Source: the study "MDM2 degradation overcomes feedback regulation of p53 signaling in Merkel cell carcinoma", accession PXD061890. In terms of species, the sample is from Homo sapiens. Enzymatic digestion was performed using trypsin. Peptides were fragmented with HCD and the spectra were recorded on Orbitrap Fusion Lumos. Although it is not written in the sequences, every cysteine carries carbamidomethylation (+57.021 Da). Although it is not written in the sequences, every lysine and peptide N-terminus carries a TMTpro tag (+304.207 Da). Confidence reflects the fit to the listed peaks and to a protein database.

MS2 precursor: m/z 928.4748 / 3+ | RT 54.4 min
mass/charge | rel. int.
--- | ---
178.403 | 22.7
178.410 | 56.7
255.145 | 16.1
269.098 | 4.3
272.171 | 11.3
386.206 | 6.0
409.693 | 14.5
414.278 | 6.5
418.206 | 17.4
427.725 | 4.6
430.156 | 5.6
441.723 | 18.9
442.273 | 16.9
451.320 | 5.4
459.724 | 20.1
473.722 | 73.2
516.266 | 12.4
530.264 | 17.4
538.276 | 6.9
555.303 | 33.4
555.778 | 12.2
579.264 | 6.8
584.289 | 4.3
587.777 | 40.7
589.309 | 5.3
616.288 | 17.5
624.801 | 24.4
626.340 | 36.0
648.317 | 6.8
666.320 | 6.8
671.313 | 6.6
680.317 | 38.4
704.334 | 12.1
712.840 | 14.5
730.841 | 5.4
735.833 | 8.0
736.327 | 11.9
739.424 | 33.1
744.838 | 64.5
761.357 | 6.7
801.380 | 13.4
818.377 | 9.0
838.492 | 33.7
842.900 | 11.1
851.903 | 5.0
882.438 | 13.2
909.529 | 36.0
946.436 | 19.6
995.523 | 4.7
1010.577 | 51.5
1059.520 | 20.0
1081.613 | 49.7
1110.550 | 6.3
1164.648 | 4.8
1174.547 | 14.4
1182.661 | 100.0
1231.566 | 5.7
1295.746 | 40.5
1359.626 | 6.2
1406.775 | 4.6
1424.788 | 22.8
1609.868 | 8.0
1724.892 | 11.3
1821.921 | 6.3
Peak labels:
- y(2), 272.171
- y(4), 555.303
- y(5), 626.340
- y(6), 739.424
- y(7), 838.492
- y(8), 909.529
- y(9), 1010.577
- y(10), 1081.613
- y(11), 1182.661
- y(12), 1295.746
- y(13), 1424.788
- y(15), 1609.868
- y(16), 1724.892
- b(1), 442.273
- b(2), 589.309
- b(3), 704.334
- b(4), 761.357
- b(5), 818.377
- b(5)²⁺, 409.693
- b(6), 946.436
- b(6)²⁺, 473.722
- b(7), 1059.520
- b(7)²⁺, 530.264
- b(8), 1174.547
- b(8)²⁺, 587.777
- b(9), 1231.566
- b(9)²⁺, 616.288
- b(10), 1359.626
- b(10)²⁺, 680.317
- b(11)²⁺, 744.838
- b(12)²⁺, 801.380
- b(13)²⁺, 851.903
- y(2)-NH3, 255.145
- y(4)-NH3, 538.276
- y(11)-H2O, 1164.648
- y(13)-H2O, 1406.775
- b(6)-CH4SO, 882.438
- b(7)-CH4SO, 995.523
- b(8)-CH4SO, 1110.550
- b(8)-NH3²⁺, 579.264
- b(10)-H2O²⁺, 671.313
- b(11)-H2O²⁺, 735.833
- b(11)-NH3²⁺, 736.327
- b(13)-H2O²⁺, 842.900
- a(1), 414.278
- int(DGQE), 430.156
ID: HM[Oxidation]DGGQIDGQEITATAVLAPWPR (prob. 99%)
Modifications: oxidation on M2 | Theoretical neutral mass: 2782.4033 Da | Explained intensity: 80% | Cleavages seen: 20 of 22 | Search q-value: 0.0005 | Protein match: RNA-binding protein with serine-rich domain 1 (RNPS1, Q15287) | Taxon: Homo sapiens | Neutral mass: 2782.403 Da | Residues whose order the peaks leave open: P20-W21, P22-R23